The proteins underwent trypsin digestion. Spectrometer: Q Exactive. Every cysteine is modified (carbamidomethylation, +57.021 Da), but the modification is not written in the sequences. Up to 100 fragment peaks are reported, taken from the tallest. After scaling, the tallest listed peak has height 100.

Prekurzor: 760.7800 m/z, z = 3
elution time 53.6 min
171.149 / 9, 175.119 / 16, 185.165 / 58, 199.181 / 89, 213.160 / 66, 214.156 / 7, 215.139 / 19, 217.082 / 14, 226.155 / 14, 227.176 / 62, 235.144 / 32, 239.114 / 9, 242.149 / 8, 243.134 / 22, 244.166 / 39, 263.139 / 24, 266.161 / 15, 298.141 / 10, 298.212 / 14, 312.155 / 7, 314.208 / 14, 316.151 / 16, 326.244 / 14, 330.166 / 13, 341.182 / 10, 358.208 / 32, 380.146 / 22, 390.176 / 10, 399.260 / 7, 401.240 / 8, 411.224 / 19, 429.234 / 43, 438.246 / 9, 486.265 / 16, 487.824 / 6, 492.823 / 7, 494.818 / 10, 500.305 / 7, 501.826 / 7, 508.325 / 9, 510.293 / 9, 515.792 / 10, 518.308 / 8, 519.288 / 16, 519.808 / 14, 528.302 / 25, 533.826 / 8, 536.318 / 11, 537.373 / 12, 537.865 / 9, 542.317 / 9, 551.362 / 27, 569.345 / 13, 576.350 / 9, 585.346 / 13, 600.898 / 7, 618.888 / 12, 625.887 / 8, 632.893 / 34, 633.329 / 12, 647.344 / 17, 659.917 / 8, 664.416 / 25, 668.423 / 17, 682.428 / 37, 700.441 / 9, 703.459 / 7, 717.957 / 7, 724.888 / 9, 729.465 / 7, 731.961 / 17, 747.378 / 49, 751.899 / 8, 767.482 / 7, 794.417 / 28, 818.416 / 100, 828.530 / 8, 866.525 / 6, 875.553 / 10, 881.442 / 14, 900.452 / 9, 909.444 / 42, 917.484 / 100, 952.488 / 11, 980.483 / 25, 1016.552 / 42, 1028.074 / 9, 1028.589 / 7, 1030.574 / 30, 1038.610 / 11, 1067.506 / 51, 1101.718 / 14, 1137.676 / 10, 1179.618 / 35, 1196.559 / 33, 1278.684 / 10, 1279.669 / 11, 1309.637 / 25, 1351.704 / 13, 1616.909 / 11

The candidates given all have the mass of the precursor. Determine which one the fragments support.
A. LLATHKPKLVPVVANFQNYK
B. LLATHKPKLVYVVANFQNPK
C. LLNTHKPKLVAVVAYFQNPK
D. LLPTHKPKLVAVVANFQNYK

LLATHKPKLVYVVANFQNPK, listed as B.

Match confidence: 0.99
Fragment annotation: 244.17 = y(2), 358.21 = y(3), 486.27 = y(4), 633.33 = y(5), 747.38 = y(6), 818.42 = y(7), 917.48 = y(8), 1016.55 = y(9), 1179.62 = y(10), 1278.68 = y(11), 1616.91 = y(14), 227.18 = b(2), 298.21 = b(3), 399.26 = b(4), 536.32 = b(5), 664.42 = b(6), 501.83 = b(9)++, 1101.72 = b(10), 551.36 = b(10)++, 632.89 = b(11)++, 682.43 = b(12)++, 731.96 = b(13)++, 767.48 = b(14)++, 226.16 = y(2)-H2O, 341.18 = y(3)-NH3, 900.45 = y(8)-NH3, 518.31 = b(5)-H2O, 492.82 = b(9)-H2O++, 199.18 = a(2), 508.33 = a(5), 185.17 = internal LV-CO, 213.16 = internal LV, 235.14 = internal VY-CO, 239.11 = internal TH, 263.14 = internal VY, 266.16 = internal HK, 390.18 = internal NFQ, 438.25 = internal ATHK, 700.44 = internal PKLVYV